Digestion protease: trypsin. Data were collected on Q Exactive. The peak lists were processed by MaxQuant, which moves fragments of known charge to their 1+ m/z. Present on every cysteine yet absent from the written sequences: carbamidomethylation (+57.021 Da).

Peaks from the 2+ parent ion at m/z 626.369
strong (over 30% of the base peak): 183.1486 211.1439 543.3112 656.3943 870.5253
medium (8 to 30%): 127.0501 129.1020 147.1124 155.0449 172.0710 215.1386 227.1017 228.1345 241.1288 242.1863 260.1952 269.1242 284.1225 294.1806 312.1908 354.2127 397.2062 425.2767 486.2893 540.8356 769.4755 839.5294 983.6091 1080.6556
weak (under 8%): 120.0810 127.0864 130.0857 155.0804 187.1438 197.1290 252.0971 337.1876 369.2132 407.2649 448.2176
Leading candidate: unidentified
Observed mass: 1250.723 Da